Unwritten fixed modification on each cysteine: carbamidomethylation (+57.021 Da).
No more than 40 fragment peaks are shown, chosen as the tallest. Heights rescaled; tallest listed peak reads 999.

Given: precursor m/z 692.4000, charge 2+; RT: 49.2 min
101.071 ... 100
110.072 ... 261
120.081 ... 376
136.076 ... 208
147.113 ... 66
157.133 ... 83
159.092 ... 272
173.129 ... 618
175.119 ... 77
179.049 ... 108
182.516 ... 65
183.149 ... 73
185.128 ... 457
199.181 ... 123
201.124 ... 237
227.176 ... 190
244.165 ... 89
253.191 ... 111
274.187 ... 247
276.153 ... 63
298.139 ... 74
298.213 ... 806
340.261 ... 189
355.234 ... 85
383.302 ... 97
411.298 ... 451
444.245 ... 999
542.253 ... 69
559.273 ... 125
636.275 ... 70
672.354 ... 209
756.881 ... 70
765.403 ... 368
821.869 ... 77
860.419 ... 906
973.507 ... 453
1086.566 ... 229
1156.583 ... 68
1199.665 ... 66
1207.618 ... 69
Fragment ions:
147.113 → y1 +K
276.153 → y2 +E
444.245 → y4 +PA
559.273 → y5 +D
672.354 → y6 +L
860.419 → y8 +GM
973.507 → y9 +L
1199.665 → y11 +IL
185.128 → b2 +LA
298.213 → b3 +I
411.298 → b4 +L
542.253 → y5-NH3
157.133 → a2
383.302 → a4
199.181 → IL-CO internal
227.176 → IL internal
298.139 → PAE internal
340.261 → ILL internal
Candidates:
1) LAILLGMLDPAEK (prob. 99%)
PTMs: none; Chemical formula: C63H110N14O18S; Precursor mass error: +0.8 ppm; Share of listed intensity explained: 58%; Bond coverage: 9 of 12

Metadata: The sample was obtained from Homo sapiens. Recorded for this sample: run type: fraction series; strain: Hep3B; material: cells; health: hepatocellular carcinoma; method: Q Exactive, data-dependent LC-MS/MS; fraction: fraction 20. The method of fragmentation was HCD.